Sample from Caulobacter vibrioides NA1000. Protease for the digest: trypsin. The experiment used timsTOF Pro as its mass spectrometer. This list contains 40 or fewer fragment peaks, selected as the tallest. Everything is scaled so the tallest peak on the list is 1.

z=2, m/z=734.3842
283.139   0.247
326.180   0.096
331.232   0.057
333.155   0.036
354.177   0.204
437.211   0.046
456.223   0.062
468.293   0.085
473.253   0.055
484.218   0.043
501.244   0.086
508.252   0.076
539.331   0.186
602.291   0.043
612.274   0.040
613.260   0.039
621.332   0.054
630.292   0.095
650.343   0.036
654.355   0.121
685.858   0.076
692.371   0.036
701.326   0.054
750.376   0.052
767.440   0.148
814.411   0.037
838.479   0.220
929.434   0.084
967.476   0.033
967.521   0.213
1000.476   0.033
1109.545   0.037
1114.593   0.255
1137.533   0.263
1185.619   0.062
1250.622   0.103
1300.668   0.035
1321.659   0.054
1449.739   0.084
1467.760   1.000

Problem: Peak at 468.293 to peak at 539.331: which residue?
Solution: For a gap of 71.038, the match is alanine (A), with residue mass 71.037.

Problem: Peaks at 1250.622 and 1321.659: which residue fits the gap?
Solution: Measured gap 71.037 versus residue mass 71.037: a match to alanine (A).

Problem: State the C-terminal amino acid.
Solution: K, that is, lysine.

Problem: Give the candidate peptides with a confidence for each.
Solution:
1) PANAFEALDAHIAK | almost certain, 99%

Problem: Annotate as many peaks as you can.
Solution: 331.232 = y3, 468.293 = y4, 539.331 = y5, 654.355 = y6, 767.440 = y7, 838.479 = y8, 967.521 = y9, 1114.593 = y10, 1185.619 = y11, 650.343 = y12++, 685.858 = y13++, 283.139 = b3, 354.177 = b4, 501.244 = b5, 630.292 = b6, 701.326 = b7, 814.411 = b8, 929.434 = b9, 1000.476 = b10, 1137.533 = b11, 1250.622 = b12, 1321.659 = b13, 484.218 = b5-NH3, 612.274 = b6-H2O, 613.260 = b6-NH3, 326.180 = a4, 473.253 = a5, 602.291 = a6, 1109.545 = a11, 1467.760 = precursor, 333.155 = int(NAF)

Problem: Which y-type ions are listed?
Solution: y3, y4, y5, y6, y7, y8, y9, y10, y11, y12 and y13.